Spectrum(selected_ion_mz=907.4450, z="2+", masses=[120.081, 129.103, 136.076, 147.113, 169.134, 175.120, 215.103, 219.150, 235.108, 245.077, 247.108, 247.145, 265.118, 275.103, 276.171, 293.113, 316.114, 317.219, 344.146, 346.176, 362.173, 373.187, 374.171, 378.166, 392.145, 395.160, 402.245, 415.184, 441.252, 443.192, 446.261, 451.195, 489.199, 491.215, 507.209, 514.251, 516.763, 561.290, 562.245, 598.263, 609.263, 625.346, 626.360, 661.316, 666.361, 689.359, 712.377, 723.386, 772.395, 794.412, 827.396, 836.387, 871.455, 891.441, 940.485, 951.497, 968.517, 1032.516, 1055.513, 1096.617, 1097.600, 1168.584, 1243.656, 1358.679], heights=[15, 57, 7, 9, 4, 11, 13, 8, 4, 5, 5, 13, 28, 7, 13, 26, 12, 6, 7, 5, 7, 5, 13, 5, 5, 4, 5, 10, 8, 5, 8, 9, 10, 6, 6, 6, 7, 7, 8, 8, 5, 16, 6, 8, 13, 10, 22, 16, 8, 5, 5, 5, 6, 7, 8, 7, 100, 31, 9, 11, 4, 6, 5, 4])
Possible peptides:
- EYVDFKPVM(+15.99)GTELNR (prob. 99%)
Chemical formula: C80H124N20O26S
Theoretical neutral mass: 1812.8716 Da
Precursor mass error: +2.1 ppm
Bond coverage: 7 of 14
From protein: 4-amino-5-hydroxymethyl-2-methylpyrimidine phosphate synthase (nmt-1, A7UXC1)
Protein's organism: Neurospora crassa
Observed mass: 1812.875 Da
Residues the ladder does not order: E1-Y2, V3-D4, F5-K6, P7-V8, G10-E12, L13-N14
Fragment annotation: 120.08 imm. F | 136.08 imm. Y | 175.12 y1 | 265.12 a2 | 275.10 b2-H2O | 293.11 b2 | 362.17 internal-VDF | 374.17 b3-H2O | 378.17 internal-YVD | 402.25 y3 | 489.20 b4-H2O | 507.21 b4 | 516.76 y9++ | 689.36 y6 | 772.40 y7-CH4SO | 836.39 y7 | 968.52 y9-CH4SO | 1032.52 y9 | 1096.62 y10-CH4SO

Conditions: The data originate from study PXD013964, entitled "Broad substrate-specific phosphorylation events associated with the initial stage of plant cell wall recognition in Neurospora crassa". The sample material stems from Neurospora crassa. Sample conditions: strain: FGSC 2489; genotype: wild type; medium: Vogel's salts, pre-grown on 2% sucrose; treatment: D-galacturonic acid + L-rhamnose; dose: 1 mM each; time: 2 minute. Cleavage enzyme: trypsin. Recorded on Q Exactive.